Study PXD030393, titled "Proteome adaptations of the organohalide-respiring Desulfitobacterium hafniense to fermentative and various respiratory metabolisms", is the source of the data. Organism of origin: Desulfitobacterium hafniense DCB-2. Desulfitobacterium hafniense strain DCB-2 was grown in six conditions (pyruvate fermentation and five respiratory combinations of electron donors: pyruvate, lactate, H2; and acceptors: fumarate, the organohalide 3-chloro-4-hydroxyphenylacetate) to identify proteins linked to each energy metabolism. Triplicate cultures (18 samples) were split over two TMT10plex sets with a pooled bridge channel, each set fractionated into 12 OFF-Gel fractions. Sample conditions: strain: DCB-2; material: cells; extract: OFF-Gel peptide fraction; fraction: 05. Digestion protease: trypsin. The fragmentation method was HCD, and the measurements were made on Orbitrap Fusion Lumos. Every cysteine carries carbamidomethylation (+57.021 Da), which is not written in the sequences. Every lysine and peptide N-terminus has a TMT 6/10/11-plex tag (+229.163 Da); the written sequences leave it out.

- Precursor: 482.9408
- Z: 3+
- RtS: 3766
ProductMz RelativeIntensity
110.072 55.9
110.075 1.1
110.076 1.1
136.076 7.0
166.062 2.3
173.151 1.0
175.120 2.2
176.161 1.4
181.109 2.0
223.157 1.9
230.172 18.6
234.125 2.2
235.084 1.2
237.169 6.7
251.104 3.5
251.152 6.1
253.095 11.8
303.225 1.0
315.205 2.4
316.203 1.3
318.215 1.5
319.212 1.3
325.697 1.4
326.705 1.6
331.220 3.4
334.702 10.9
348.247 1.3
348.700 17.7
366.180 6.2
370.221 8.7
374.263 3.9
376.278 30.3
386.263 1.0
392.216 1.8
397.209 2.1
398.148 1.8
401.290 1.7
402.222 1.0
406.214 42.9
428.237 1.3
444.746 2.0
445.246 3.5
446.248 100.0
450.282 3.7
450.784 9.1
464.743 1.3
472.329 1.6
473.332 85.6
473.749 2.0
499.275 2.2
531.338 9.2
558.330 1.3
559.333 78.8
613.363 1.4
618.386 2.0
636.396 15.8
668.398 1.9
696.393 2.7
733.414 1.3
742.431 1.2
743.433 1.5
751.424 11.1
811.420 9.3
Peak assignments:
y1+ 376.278
y2+ 473.332
y2++ 237.169
y3+ 636.396
y4+ 751.424
y5++ 444.746
b1+ 331.220
b2+ 446.248
b3+ 559.333
b4+ 696.393
b4++ 348.700
b5+ 811.420
b5++ 406.214
y3-H2O+ 618.386
y4-H2O+ 733.414
b2-H2O+ 428.237
b5-H2O++ 397.209
a1+ 303.225
a3+ 531.338
a4+ 668.398
int. LH-CO 223.157
int. LH 251.152
int. HD 253.095
int. DLH 366.180
immonium H 110.072
immonium Y 136.076
intact tag 230.172
Peptide candidates:
#1 TDLHDYPK	near certain, 99%
Modified residues: only the fixed ones | Formula: C60[13C]8H105N13[15N]2O19 | Calculated mass: 1445.7920 Da | Matched intensity: 86% | Source protein: AAA+ ATPase domain-containing protein (Dhaf_3284, B8G2F2) | Species: Desulfitobacterium hafniense | Neutral mass: 1445.801 Da